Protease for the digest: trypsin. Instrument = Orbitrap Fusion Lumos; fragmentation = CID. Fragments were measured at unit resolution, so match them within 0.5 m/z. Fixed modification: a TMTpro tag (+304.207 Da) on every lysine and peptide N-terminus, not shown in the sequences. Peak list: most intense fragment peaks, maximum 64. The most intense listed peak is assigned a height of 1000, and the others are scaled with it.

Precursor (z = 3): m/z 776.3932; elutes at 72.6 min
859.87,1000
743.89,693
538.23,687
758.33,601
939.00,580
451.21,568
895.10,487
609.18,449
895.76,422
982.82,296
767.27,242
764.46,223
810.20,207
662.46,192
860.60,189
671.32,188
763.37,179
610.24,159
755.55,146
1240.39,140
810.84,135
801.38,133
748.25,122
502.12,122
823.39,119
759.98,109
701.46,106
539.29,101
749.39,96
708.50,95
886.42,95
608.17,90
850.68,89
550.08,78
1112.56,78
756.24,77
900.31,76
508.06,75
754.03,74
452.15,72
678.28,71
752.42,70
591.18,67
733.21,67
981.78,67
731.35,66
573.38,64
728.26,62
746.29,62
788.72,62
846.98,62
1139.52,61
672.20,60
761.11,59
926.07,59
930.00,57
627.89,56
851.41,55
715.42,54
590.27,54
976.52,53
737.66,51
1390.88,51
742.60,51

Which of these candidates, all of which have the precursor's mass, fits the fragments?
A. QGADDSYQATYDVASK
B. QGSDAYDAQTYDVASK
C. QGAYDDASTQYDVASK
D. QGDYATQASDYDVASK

B; QGSDAYDAQTYDVASK.

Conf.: confident
Ions assigned: 451.21 [y1+]; 452.15 [y1+ M+1]; 538.23 [y2+]; 539.29 [y2+ M+1]; 591.18 [y3-H2O+]; 608.17 [y8++]; 609.18 [y3+]; 610.24 [y3+ M+1]; 662.46 [b10-H2O++]; 671.32 [b10++]; 701.46 [y10++]; 708.50 [y4+]; 743.89 [b11-H2O++]; 746.29 [b5-NH3+]; 763.37 [b5+]; 801.38 [b12-H2O++]; 810.20 [b12++]; 823.39 [y5+]; 859.87 [b13++]; 886.42 [b14-H2O++]; 895.10 [b14++]; 930.00 [b15-H2O++]; 939.00 [b15++]; 1112.56 [b8+]; 1240.39 [b9+]